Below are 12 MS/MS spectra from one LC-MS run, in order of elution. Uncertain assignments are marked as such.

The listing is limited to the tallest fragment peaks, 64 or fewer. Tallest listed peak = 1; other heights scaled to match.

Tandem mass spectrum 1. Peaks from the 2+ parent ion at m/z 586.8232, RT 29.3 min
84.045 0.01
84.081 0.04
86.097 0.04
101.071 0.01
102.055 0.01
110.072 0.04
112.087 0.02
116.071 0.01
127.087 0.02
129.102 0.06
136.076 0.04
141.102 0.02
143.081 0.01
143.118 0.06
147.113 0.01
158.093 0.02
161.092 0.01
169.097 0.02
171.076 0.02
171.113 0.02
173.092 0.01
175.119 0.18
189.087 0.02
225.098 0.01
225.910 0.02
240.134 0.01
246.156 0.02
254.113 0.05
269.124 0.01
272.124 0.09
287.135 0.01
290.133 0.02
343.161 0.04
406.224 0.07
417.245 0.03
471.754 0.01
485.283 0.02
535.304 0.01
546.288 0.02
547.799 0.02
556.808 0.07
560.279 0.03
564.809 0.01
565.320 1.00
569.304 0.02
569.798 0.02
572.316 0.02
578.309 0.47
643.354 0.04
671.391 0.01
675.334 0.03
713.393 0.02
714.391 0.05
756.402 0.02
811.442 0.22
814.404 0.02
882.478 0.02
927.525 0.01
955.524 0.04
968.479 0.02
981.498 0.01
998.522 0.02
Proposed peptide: GIK(+43.01)REEIER, moderate, 70%
Fragment matches: 84.045 (imm(E-H2O)) | 86.097 (imm(L/I)) | 102.055 (imm(E)) | 112.087 (imm(R-NH3)) | 143.118 (a2) | 158.093 (y1-NH3) | 171.113 (b2) | 175.119 (y1) | 287.135 (y2-NH3) | 417.245 (y3) | 546.288 (y4) | 578.309 (prec-NH3²⁺) | 675.334 (y5) | 756.402 (b6) | 814.404 (y6-NH3) | 981.498 (b8-NH3) | 998.522 (b8)

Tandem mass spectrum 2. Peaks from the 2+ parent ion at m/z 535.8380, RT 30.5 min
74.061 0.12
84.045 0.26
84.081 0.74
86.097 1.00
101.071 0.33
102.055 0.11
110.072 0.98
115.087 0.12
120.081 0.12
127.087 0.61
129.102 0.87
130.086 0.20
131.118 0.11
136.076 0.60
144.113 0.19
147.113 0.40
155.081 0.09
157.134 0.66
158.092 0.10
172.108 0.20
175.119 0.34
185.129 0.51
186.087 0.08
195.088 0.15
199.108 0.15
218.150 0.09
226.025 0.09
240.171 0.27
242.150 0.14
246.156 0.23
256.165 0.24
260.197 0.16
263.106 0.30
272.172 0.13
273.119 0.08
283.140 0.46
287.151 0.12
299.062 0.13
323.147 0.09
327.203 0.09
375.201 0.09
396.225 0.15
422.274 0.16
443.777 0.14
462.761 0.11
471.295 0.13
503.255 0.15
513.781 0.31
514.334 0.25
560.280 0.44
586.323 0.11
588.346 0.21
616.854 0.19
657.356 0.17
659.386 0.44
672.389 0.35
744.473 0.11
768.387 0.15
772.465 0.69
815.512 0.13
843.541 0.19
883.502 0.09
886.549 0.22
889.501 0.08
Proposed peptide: ALAALQK(+43.01)GKK, very low, 20% or ALAALQKGK(+43.01)K, very low, 15%
Too few site-determining ions to place the modification firmly.
Fragment matches (top candidate): 84.045 (imm(Q-NH3)) | 84.081 (imm(K-NH3)) | 86.097 (imm(L/I)) | 101.071 (imm(Q)) | 129.102 (y1-H2O) | 130.086 (y1-NH3) | 147.113 (y1) | 157.134 (a2) | 185.129 (b2) | 256.165 (b3) | 327.203 (b4) | 422.274 (b5-H2O) | 443.777 (y8²⁺) | 744.473 (y6) | 815.512 (y7) | 886.549 (y8)

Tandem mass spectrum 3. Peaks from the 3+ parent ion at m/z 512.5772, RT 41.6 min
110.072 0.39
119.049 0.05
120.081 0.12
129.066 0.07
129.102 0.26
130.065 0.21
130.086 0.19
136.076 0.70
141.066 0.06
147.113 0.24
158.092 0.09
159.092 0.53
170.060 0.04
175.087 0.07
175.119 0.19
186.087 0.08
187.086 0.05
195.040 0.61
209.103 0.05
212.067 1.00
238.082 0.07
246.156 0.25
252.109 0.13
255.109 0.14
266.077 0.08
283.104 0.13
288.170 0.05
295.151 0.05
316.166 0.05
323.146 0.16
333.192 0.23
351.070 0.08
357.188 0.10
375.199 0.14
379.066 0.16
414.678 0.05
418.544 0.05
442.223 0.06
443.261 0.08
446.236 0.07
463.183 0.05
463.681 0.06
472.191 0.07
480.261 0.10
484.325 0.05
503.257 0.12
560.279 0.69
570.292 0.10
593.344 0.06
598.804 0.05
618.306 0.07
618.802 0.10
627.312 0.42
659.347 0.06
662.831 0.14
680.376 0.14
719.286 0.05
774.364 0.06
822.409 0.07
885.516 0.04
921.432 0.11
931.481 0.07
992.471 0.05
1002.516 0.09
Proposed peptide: NN(-17.03)AGGHANHSLFWK, very low, 35% or N(-17.03)NAGGHANHSLFWK, very low, 35%
Too few site-determining ions to place the modification firmly.
Fragment matches (top candidate): 110.072 (imm(H)) | 120.081 (imm(F)) | 129.066 (internal-AG) | 129.102 (y1-H2O) | 130.086 (y1-NH3) | 147.113 (y1) | 158.092 (internal-AN-CO) | 159.092 (imm(W)) | 186.087 (internal-AN) | 195.040 (b2-NH3) | 209.103 (internal-HA) | 212.067 (b2) | 252.109 (internal-NH) | 255.109 (a3) | 266.077 (b3-NH3) | 283.104 (b3) | 316.166 (y2-NH3) | 323.146 (internal-HAN) | 333.192 (y2) | 418.544 (y11³⁺) | 442.223 (y12³⁺) | 463.183 (b10-H2O²⁺) | 463.681 (b10-NH3²⁺) | 472.191 (b10²⁺) | 480.261 (y3) | 570.292 (y9²⁺) | 593.344 (y4) | 598.804 (y10²⁺) | 618.306 (y11-H2O²⁺) | 618.802 (y11-NH3²⁺) | 627.312 (y11²⁺) | 662.831 (y12²⁺) | 680.376 (y5) | 719.286 (b8) | 931.481 (y7) | 1002.516 (y8)

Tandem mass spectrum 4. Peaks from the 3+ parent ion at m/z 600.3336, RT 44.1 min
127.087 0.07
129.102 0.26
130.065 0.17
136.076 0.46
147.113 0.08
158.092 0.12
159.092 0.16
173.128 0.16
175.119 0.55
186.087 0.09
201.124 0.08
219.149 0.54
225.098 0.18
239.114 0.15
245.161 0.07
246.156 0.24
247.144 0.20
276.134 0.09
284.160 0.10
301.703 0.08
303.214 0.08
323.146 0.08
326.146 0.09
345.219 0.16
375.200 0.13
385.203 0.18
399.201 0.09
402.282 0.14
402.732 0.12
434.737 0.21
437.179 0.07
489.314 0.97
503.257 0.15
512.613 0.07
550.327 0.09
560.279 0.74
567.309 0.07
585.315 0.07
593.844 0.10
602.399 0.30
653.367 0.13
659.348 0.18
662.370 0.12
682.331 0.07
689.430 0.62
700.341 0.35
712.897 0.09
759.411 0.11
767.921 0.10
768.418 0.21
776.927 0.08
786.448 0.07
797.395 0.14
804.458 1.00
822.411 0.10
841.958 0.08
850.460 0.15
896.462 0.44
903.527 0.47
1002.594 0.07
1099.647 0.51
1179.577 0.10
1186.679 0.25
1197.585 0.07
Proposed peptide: unidentified

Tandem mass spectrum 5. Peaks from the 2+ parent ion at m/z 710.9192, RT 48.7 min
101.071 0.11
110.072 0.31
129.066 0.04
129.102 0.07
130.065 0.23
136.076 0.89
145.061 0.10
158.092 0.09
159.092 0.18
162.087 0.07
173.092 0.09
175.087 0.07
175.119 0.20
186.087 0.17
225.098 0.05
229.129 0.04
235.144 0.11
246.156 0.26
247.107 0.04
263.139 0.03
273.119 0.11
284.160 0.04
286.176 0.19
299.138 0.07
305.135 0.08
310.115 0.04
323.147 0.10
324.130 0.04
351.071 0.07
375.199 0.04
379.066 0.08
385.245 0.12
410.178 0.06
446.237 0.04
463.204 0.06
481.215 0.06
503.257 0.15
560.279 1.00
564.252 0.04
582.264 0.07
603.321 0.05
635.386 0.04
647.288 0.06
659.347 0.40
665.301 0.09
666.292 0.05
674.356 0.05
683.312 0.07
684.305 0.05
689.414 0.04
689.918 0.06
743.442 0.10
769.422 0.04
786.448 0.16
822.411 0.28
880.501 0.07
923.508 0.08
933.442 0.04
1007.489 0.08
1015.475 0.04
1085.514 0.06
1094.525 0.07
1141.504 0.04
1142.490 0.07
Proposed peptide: TALVIHPTLK(+43.01)ER, high, 85%
Bonds covered: 6 of 11
Fragment matches: 110.072 (imm(H)) | 158.092 (y1-NH3) | 173.092 (b2) | 175.119 (y1) | 286.176 (b3) | 385.245 (b4) | 635.386 (b6) | 769.422 (y6-NH3) | 786.448 (y6) | 923.508 (y7)

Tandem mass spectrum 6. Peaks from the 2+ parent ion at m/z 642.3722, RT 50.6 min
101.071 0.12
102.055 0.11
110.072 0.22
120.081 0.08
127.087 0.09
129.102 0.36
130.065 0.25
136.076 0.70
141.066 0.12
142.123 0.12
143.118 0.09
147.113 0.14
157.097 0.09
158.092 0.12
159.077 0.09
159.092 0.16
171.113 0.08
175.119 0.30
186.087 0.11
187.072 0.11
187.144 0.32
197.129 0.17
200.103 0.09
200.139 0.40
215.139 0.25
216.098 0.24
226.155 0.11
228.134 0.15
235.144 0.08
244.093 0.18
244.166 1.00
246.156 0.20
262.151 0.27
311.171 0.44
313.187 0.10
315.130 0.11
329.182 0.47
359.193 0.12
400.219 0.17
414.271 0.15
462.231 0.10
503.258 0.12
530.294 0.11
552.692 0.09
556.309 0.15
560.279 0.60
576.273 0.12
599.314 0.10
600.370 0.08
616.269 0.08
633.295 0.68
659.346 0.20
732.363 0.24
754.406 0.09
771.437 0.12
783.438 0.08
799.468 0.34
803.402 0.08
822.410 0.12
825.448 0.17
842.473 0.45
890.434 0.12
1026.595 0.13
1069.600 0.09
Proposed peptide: ITNLAQLK(+43.01)DPK, high, 90%
Bonds covered: 8 of 10
Fragment matches: 101.071 (imm(Q)) | 129.102 (y1-H2O) | 147.113 (y1) | 187.144 (a2) | 197.129 (b2-H2O) | 215.139 (b2) | 226.155 (y2-H2O) | 244.166 (y2) | 311.171 (b3-H2O) | 313.187 (y5-H2O²⁺) | 329.182 (b3) | 359.193 (y3) | 400.219 (internal-LK(+43.01)D) | 530.294 (y4) | 754.406 (y6-NH3) | 771.437 (y6) | 825.448 (y7-NH3) | 842.473 (y7) | 1069.600 (y9)

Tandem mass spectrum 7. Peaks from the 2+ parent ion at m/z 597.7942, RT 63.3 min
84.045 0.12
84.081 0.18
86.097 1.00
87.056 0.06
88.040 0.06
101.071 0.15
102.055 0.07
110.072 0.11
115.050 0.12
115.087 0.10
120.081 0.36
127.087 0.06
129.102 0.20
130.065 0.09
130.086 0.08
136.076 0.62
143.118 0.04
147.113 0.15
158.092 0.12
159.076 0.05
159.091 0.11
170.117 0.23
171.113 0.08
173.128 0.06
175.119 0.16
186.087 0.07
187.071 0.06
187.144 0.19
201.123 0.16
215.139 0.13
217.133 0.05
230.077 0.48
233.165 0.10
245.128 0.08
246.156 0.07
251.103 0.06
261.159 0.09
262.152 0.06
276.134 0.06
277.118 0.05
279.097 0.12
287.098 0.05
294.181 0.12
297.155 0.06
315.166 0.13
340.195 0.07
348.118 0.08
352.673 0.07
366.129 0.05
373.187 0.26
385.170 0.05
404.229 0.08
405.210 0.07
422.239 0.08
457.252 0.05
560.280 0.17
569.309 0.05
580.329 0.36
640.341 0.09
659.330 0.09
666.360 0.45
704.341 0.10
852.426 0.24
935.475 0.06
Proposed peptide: GGDLGQ(+0.98)PFQFK, very high, 98%
Bonds covered: 8 of 10
Fragment matches: 84.045 (imm(Q-NH3)) | 84.081 (imm(K-NH3)) | 86.097 (imm(L/I)) | 87.056 (a2) | 88.040 (imm(D)) | 101.071 (imm(Q)) | 115.050 (b2) | 120.081 (imm(F)) | 129.102 (y1-H2O) | 130.086 (y1-NH3) | 147.113 (y1) | 230.077 (b3) | 294.181 (y2) | 373.187 (internal-PFQ) | 404.229 (y3-H2O) | 405.210 (y3-NH3) | 422.239 (y3) | 560.280 (y10-H2O²⁺) | 569.309 (y4) | 666.360 (y5) | 852.426 (y7)

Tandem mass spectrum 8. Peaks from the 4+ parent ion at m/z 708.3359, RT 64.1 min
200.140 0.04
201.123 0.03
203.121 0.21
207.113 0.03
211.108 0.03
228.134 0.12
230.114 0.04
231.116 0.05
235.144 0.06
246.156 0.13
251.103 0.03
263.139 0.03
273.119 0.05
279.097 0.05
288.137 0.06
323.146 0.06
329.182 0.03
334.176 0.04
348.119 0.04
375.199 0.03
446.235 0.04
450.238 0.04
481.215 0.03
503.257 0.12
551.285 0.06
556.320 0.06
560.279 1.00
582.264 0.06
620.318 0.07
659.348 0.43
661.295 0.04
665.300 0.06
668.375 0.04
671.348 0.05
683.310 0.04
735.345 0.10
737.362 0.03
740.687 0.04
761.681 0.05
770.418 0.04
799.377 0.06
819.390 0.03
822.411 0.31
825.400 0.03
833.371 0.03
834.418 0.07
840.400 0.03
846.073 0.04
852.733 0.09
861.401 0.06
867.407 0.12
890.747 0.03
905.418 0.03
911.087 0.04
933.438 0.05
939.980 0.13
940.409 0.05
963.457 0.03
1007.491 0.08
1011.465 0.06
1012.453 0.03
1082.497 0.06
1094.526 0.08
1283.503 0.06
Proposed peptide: VMGFIGGTSDRPAPISDKEVDAIM(+15.99)NR and a calcium ion in place of two protons (+37.947 Da), position not fixed by the fragments, low, 40%
Fragment matches: 203.121 (a2) | 231.116 (b2) | 288.137 (b3) | 556.320 (y5-CH4SO) | 620.318 (y5) | 671.348 (y6-CH4SO) | 735.345 (y6) | 761.681 (y21³⁺) | 770.418 (y7-CH4SO) | 799.377 (y22³⁺) | 834.418 (y7) | 867.407 (y24³⁺) | 911.087 (y25³⁺) | 933.438 (y16²⁺) | 963.457 (y8)

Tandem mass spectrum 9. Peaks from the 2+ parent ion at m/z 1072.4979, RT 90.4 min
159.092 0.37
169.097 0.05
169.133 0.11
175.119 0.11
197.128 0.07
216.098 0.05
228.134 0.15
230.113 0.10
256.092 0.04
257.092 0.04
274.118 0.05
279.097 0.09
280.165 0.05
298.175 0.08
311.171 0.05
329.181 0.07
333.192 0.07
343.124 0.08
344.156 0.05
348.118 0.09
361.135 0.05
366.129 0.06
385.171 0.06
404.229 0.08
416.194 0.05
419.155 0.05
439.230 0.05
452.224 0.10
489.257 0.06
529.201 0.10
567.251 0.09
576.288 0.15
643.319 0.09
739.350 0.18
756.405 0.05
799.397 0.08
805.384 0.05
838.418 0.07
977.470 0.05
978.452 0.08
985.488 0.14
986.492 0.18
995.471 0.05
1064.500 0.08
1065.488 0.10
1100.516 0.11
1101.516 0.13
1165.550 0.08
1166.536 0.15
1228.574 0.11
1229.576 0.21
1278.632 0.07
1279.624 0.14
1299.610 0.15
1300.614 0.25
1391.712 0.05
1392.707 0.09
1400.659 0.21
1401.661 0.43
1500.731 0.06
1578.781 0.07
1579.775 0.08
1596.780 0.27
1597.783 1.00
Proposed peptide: WSDGTPVTAQDFVYSWQR isolated at M+1, high, 90%
Bonds covered: 12 of 17
Fragment matches: 159.092 (imm(W)) | 175.119 (y1) | 274.118 (b2) | 280.165 (internal-TPV-H2O) | 298.175 (internal-TPV) | 361.135 (internal-SDGT) | 489.257 (y3) | 529.201 (b5-H2O) | 576.288 (y4) | 739.350 (y5) | 838.418 (y6) | 985.488 (y7) | 986.492 (y7+i) | 1100.516 (y8) | 1101.516 (y8+i) | 1228.574 (y9) | 1229.576 (y9+i) | 1299.610 (y10) | 1300.614 (y10+i) | 1400.659 (y11) | 1401.661 (y11+i) | 1578.781 (y13-H2O) | 1579.775 (y13-H2O+i) | 1596.780 (y13) | 1597.783 (y13+i)

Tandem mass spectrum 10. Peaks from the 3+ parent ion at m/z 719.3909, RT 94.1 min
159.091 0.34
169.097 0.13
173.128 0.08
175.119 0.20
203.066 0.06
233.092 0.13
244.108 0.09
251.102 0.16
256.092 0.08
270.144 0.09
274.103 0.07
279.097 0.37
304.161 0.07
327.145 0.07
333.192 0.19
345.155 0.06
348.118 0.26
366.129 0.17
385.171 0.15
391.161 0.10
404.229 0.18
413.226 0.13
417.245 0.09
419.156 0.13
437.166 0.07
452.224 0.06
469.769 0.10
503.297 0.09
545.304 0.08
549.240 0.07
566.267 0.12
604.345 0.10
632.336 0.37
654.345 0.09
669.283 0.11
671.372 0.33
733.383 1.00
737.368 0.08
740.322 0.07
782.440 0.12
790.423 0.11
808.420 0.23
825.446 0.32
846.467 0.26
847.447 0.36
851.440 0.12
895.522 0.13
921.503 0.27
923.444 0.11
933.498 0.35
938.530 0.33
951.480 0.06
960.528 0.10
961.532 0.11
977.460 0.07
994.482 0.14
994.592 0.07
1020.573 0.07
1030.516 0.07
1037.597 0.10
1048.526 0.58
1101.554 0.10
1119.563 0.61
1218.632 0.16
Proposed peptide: KPELDAK(+43.01)LVADSITSQLER, high, 90%
Bonds covered: 13 of 18
Fragment matches: 169.097 (b3-H2O²⁺) | 175.119 (y1) | 203.066 (internal-DS) | 256.092 (internal-ADS-H2O) | 274.103 (internal-ADS) | 304.161 (y2) | 413.226 (b7²⁺) | 417.245 (y3) | 469.769 (b8²⁺) | 545.304 (y4) | 632.336 (y5) | 654.345 (b6) | 733.383 (y6) | 808.420 (b7-NH3) | 825.446 (b7) | 846.467 (y7) | 921.503 (b8-NH3) | 933.498 (y8) | 938.530 (b8) | 1020.573 (b9-NH3) | 1030.516 (y9-H2O) | 1037.597 (b9) | 1048.526 (y9) | 1101.554 (y10-H2O) | 1119.563 (y10) | 1218.632 (y11)

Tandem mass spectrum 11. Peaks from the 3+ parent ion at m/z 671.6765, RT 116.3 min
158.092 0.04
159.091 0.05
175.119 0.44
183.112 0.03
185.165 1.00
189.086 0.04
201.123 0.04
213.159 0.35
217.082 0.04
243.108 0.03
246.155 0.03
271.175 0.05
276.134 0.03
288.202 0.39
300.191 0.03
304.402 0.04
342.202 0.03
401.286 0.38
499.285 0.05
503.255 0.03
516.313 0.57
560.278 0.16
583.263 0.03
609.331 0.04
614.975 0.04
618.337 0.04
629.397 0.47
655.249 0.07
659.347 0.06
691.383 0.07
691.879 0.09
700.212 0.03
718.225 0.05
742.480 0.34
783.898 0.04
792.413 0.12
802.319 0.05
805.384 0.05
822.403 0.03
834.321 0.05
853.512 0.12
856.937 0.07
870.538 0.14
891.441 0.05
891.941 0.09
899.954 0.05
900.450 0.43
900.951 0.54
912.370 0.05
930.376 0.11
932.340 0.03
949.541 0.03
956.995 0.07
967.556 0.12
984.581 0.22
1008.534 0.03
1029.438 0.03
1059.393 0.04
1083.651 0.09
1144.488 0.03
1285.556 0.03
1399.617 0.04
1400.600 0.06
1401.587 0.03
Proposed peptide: VLSESDFQVNQLLDILR, carrying an aluminium ion in place of three protons (+23.958 Da) at an undetermined site, high, 90%
Fragment matches: 158.092 (y1-NH3) | 175.119 (y1) | 183.112 (internal-LS-H2O) | 185.165 (a2) | 201.123 (internal-LS) | 213.159 (b2) | 243.108 (internal-NQ) | 271.175 (y2-NH3) | 276.134 (internal-FQ) | 288.202 (y2) | 300.191 (b3) | 342.202 (internal-LLD) | 401.286 (y3) | 499.285 (y4-NH3) | 516.313 (y4) | 629.397 (y5) | 655.249 (b6) | 742.480 (y6) | 802.319 (b7) | 853.512 (y7-NH3) | 870.538 (y7) | 912.370 (b8-H2O) | 930.376 (b8) | 967.556 (y8-NH3) | 984.581 (y8) | 1029.438 (b9) | 1083.651 (y9)

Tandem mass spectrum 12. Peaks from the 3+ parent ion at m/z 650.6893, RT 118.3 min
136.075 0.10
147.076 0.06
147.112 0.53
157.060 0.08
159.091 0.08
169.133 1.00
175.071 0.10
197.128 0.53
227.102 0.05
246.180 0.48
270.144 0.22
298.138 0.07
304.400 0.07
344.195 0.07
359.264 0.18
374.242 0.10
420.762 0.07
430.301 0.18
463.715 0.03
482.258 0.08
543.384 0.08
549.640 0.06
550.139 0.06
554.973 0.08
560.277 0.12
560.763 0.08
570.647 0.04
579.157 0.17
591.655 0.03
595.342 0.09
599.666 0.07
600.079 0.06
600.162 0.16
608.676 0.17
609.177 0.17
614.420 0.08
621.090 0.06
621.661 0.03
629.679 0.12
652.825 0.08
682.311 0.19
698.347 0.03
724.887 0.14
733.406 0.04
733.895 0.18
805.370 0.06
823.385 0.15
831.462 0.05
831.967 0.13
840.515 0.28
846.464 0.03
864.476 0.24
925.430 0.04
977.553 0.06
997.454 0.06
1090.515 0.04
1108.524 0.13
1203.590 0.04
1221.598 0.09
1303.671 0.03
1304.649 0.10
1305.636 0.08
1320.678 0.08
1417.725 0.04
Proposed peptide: TSVPVFGVDALPEALALVK with an aluminium ion in place of three protons (+23.958 Da) (unlocalised), high, 90%
Fragment matches: 147.112 (y1) | 246.180 (y2) | 270.144 (b3-H2O) | 298.138 (internal-PEA) | 344.195 (internal-PVF) | 359.264 (y3) | 420.762 (y8²⁺) | 430.301 (y4) | 482.258 (internal-PEALA) | 543.384 (y5) | 554.973 (y16³⁺) | 595.342 (internal-PEALAL) | 614.420 (y6) | 724.887 (y14-H2O²⁺) | 733.895 (y14²⁺) | 840.515 (y8) | 997.454 (b10)

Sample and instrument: The protease used was trypsin. Tandem mass spectra were obtained on Q Exactive HF by means of HCD fragmentation.